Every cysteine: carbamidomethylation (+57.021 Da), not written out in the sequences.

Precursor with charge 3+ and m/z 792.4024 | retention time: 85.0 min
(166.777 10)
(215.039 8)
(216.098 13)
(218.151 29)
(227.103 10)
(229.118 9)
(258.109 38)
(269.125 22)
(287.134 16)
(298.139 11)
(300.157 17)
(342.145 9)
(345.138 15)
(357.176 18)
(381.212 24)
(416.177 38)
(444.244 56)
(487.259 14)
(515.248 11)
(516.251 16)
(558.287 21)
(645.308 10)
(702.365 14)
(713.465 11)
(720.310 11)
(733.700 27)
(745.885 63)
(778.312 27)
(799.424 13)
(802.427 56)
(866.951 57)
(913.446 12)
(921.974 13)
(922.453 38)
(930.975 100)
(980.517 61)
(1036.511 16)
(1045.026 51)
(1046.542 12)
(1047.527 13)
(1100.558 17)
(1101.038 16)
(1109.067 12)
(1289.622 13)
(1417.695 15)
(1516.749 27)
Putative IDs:
1) ASQEVQEISDRYGLQINPEAK [99%]
Modifications: none
Formula: C101H163N29O37
Precursor error: +3.7 ppm
Explained intensity: 74%
Backbone bonds with an ion: 12 of 20
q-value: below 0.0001
From protein: Carbohydrate ABC transporter (ATP-binding protein) (BATR1942_13625, A0ABN3ZH58)
Precursor neutral mass: 2374.185 Da
Ions assigned: internal SQ 216.098 | y2 218.151 | internal PE 227.103 | internal EV 229.118 | internal QE 258.109 | b3-H2O 269.125 | b3 287.134 | internal PEA 298.139 | internal SQE 345.138 | internal QEV 357.176 | b4 416.177 | y4 444.244 | b5 515.248 | y5 558.287 | y12 2+ 702.365 | y13 2+ 745.885 | y7 799.424 | y14 2+ 802.427 | y15 2+ 866.951 | y16-H2O 2+ 921.974 | y16-NH3 2+ 922.453 | y16 2+ 930.975 | y17 2+ 980.517 | y18-NH3 2+ 1036.511 | y18 2+ 1045.026 | y19-NH3 2+ 1100.558 | y19 2+ 1109.067

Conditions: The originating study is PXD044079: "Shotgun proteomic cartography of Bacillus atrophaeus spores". The sample is from Bacillus atrophaeus ATCC 9372. Cleavage enzyme: trypsin. What were the spectra measured on? Q Exactive HF.